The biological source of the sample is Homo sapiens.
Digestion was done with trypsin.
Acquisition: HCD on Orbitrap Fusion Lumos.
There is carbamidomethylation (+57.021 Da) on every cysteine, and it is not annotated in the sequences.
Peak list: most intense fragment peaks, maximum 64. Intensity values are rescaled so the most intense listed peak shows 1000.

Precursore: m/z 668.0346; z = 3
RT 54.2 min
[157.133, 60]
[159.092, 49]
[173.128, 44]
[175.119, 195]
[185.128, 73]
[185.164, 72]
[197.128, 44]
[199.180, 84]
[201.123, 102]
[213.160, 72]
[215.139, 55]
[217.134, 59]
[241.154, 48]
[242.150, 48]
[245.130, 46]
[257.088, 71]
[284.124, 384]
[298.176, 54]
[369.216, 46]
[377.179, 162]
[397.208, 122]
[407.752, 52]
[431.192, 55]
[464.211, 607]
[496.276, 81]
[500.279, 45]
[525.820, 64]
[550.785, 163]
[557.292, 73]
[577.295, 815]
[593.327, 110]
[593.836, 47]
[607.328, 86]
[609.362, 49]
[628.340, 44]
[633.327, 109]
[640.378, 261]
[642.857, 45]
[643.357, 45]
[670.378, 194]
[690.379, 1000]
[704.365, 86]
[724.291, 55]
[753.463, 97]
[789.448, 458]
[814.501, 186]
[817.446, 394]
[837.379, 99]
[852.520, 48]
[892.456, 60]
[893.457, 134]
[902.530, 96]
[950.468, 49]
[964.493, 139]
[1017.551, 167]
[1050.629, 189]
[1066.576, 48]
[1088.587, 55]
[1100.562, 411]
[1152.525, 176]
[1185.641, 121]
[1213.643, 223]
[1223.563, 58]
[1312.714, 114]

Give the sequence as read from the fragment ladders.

For precursor m/z 668.0346 and charge 3+: neutral mass 2001.082 Da.

y ions: C-terminus first, starting mass water plus a proton (19.018):
y1 175.119: +156.101 = R
y3 377.179: +202.060 = a gap consistent with A + M, or D + S
y4 464.211: +87.032 = S
y5 577.295: +113.084 = L/I
y6 690.379: +113.084 = L/I
y7 789.448: +99.069 = V
y8 902.530: +113.082 = L/I
y9 1017.551: +115.021 = D
y10 1088.587: +71.036 = A
y11 1185.641: +97.054 = P
MH+ - last y ion: 816.45 = residues not identified by this step

b fragments, read from the N-terminus, starting with one proton (1.007):
b2 185.128: +184.121 = a gap consistent with A + L/I
b 557.292: +372.164 = a mass that would fit W + W
b 670.378: +113.086 = L/I
b 817.446: +147.068 = F
b 1100.562: +283.116 = a gap consistent with P + W
b 1213.643: +113.081 = L/I
b 1312.714: +99.071 = V

Together the steps give [184.121][372.164]LFPADLVLLS[202.060]R, with each open stretch written as its mass. Leu and Ile weigh the same, so both are written L.

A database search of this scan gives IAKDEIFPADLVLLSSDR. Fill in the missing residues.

- IA: calculated 184.121, observed 184.121
- KDE: calculated 372.164, observed 372.164
- SD: calculated 202.059, observed 202.060
Calculated mass 2001.078 Da; observed 2001.082 Da.

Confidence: secure, 99%
Annotated peaks: 157.133 a2 | 173.128 internal-LS-CO | 175.119 y1 | 185.128 b2 | 185.164 internal-LV-CO | 201.123 internal-LS | 213.160 internal-LV | 217.134 internal-FP-CO | 245.130 internal-FP | 284.124 internal-PAD | 377.179 y3 | 397.208 internal-PADL | 431.192 internal-FPAD | 464.211 y4 | 496.276 internal-PADLV | 500.279 y9-H2O^2 | 550.785 b10^2 | 557.292 b5 | 577.295 y5 | 593.327 y11^2 | 607.328 b11^2 | 609.362 internal-PADLVL | 670.378 b6 | 690.379 y6 | 789.448 y7 | 817.446 b7 | 902.530 y8 | 1017.551 y9 | 1088.587 y10 | 1100.562 b10 | 1185.641 y11 | 1213.643 b11 | 1312.714 b12